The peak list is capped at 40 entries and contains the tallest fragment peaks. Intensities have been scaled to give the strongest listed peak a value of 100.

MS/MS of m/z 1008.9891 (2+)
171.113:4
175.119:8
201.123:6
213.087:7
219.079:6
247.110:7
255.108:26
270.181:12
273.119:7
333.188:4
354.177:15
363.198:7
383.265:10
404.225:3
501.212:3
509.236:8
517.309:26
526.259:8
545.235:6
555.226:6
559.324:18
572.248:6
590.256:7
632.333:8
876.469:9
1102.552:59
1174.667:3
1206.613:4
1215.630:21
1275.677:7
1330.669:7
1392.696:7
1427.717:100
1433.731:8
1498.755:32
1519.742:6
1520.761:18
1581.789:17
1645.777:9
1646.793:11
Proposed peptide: NGTVM(+15.99)APDLPEMLDLAGTR (very strong, 99%)
Calculated monoisotopic mass: 2015.9656 Da
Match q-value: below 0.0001
From protein: Microtubule-associated protein 2 (Map2, P20357)
Organism: Mus musculus
Precursor neutral mass: 2015.964 Da
Order not shown by the fragments: N1-T3, P10-E11, M12-L13, G17-T18
Peak identities: 1427.717 -> y13, 1102.552 -> y10, 1498.755 -> y14, 255.108 -> b3-H2O, 517.309 -> y5, 1215.630 -> y11, 1581.789 -> y15-CH4SO, 354.177 -> b4-H2O, 1646.793 -> y15 iso1, 1645.777 -> y15, 876.469 -> y8, 175.119 -> y1, 526.259 -> b6-CH4SO, 632.333 -> y6, 213.087 -> internal PD, 247.110 -> internal VM(+15.99), 273.119 -> b3, 1330.669 -> y12, 590.256 -> b6, 572.248 -> b6-H2O, 219.079 -> internal M(+15.99)A, 201.123 -> internal TV, 333.188 -> y3, 501.212 -> b5-H2O, 404.225 -> y4

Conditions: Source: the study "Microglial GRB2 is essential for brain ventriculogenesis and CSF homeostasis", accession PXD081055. This one is from Mus musculus. Sample details: material: whole brain; genotype: wild type (Grb2 fl/fl control). Digestion: trypsin. Precursors were fragmented using HCD; instrument: Q Exactive Plus.